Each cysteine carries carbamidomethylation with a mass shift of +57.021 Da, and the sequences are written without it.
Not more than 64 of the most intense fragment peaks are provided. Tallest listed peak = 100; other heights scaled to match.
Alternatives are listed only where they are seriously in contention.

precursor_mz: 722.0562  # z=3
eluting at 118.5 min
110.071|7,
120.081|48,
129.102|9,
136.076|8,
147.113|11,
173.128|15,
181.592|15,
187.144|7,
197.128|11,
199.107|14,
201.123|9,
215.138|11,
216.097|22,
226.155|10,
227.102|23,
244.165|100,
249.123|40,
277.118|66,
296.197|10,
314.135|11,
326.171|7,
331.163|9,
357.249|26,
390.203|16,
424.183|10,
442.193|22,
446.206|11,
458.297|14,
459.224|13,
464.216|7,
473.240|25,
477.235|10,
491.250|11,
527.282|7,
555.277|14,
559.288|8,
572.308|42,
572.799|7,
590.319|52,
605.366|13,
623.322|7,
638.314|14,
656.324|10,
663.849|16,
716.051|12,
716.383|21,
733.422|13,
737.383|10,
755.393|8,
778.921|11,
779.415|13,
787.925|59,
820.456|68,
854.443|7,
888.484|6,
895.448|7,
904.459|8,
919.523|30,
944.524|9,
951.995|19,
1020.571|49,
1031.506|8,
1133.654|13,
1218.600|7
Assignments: 147.11: y1; 244.17: y2; 357.25: y3; 458.30: y4; 605.37: y5; 733.42: y6; 820.46: y7; 919.52: y8; 1020.57: y9; 1133.65: y10; 787.93: y14²⁺; 944.52: y17²⁺; 277.12: b2; 390.20: b3; 491.25: b4; 590.32: b5; 1031.51: b9; 129.10: y1-H2O; 226.16: y2-H2O; 778.92: y14-H2O²⁺; 779.42: y14-NH3²⁺; 473.24: b4-H2O; 572.31: b5-H2O; 249.12: a2; 716.05: parent-H2O³⁺; 716.38: parent-NH3³⁺; 173.13: int(TV-CO); 187.14: int(IT-CO); 197.13: int(VP); 199.11: int(PE-CO); 201.12: int(TV); 215.14: int(IT); 216.10: int(SQ); 227.10: int(PE); 314.14: int(PES); 326.17: int(VPE); 442.19: int(PESQ); 464.22: int(SQFT); 555.28: int(PESQL); 656.32: int(PESQLT); 120.08: imm(F)
Putative IDs:
  FEITVPESQLTVSQFTLPK - 99%
Calculated monoisotopic mass: 2163.1463 Da
Backbone bonds with an ion: 14 of 18
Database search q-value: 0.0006
Species: Homo sapiens
Specificity: one end was not made by the enzyme
Order not shown by the fragments: F1-E2, P6-Q9

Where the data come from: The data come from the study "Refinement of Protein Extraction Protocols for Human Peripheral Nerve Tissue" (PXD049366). Derived from Homo sapiens. Recorded for this sample: material: sural nerve tissue, fresh frozen; extract: RIPA buffer then 8 M urea, Bullet Blender; dose: 4700 µg tissue. Peptides were produced with trypsin as the protease. Instrument = Orbitrap Eclipse; fragmentation = HCD.